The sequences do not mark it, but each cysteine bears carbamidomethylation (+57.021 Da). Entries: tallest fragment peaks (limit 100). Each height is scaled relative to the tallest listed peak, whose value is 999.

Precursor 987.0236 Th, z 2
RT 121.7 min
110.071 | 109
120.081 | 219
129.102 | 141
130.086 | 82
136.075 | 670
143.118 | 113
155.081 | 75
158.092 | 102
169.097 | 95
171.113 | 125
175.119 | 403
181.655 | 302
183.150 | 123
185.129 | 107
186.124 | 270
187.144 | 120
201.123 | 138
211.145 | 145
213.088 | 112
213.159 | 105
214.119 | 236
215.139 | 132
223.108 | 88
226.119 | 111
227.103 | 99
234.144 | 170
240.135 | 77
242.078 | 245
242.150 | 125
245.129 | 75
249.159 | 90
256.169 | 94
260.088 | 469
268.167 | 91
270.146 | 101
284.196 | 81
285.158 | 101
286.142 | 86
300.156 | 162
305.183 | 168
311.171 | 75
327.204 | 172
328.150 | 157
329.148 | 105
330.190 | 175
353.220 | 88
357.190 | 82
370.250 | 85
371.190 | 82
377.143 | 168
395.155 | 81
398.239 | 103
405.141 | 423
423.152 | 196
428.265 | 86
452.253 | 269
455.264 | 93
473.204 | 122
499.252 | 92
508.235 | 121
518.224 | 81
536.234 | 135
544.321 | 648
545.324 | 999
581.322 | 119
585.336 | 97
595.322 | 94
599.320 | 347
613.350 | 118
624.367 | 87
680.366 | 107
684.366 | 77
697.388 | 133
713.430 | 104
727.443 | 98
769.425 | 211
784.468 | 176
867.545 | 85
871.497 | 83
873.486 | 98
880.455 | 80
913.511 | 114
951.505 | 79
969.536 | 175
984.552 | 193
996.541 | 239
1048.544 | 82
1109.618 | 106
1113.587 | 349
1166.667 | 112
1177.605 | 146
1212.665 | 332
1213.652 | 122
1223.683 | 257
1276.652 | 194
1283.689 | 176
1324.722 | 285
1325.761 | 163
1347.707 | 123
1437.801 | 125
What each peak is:
- 120.08: immonium F
- 129.10: y1-H2O
- 130.09: y1-NH3
- 136.08: immonium Y
- 234.14: y2
- 242.08: b3-H2O
- 260.09: b3
- 284.20: internal-LGL
- 285.16: internal-GGLG
- 305.18: y3
- 395.16: a4
- 405.14: b4-H2O
- 423.15: b4
- 452.25: y4
- 518.22: b5-H2O
- 536.23: b5
- 599.32: y5
- 769.43: y7
- 996.54: y10
- 1109.62: y11
- 1166.67: y12
- 1223.68: y13
- 1324.72: y14
- 1437.80: y15
First choice: DGSYIITGGLGGLGLFFASK
Conf.: confident
Mods: none; Elemental formula: C92H141N21O27; Mass error: +1.0 ppm; Share of listed intensity explained: 32%; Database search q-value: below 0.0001; Precursor neutral mass: 1972.033 Da; Residues the ladder does not order: D1-S3, G11-L13, G14-L15, S19-K20

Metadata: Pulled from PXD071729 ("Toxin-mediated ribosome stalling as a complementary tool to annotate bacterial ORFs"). The analysed material came from Mycobacterium tuberculosis H37Rv. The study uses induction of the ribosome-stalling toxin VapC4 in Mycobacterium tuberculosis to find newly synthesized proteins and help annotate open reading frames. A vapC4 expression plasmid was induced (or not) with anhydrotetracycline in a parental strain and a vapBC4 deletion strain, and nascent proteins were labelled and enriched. For digestion, trypsin was used. Instrument for these spectra: Orbitrap Eclipse.